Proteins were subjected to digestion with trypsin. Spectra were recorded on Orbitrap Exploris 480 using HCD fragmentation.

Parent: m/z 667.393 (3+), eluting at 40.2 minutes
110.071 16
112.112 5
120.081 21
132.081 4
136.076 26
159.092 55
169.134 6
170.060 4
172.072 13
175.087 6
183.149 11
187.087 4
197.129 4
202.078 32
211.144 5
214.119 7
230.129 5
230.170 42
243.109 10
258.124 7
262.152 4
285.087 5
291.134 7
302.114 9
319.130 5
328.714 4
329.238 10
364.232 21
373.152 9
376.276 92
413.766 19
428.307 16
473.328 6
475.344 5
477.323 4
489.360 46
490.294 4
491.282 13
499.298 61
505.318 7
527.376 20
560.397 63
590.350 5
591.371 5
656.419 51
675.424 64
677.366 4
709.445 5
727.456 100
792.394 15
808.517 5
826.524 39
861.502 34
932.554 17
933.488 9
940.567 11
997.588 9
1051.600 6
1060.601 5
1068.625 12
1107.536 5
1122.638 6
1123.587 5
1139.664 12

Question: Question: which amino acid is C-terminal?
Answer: K = lysine.

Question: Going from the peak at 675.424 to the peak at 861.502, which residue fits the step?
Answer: The gap amounts to 186.078; the matching residue is tryptophan (W) at residue mass 186.079.

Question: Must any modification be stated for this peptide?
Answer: Modified: yes (a TMT 6/10/11-plex tag on the N-terminus and a TMT 6/10/11-plex tag on K15).

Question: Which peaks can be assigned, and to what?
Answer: {"y1+": 376.276, "y2+": 489.360, "y3+": 560.397, "y4+": 675.424, "y5+": 861.502, "y8+": 1060.601, "b1+": 329.238, "b2+": 428.307, "b3+": 527.376, "b4+": 656.419, "b5+": 727.456, "b6+": 826.524, "b7+": 940.567, "b8+": 997.588, "b9+": 1068.625, "b10+": 1139.664, "b5-H2O+": 709.445, "b6-H2O+": 808.517, "b9-NH3+": 1051.600, "b10-NH3+": 1122.638, "internal NG": 172.072, "internal VN": 214.119, "internal AW-CO": 230.129, "internal NGA": 243.109, "internal AW": 258.124, "internal WD": 302.114, "internal AWD": 373.152, "Imm-W": 159.092, "whole tag": 230.170}

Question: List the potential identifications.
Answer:
1. [TMT6plex]-VVVEAVNGAAWDALK[TMT6plex] 0.99

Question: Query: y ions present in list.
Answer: y1, y2, y3, y4, y5 and y8.

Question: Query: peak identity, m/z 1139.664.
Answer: The ion observed at m/z 1139.664 is b10+. It represents the first 10 residues (VVVEAVNGAA), charge 1+.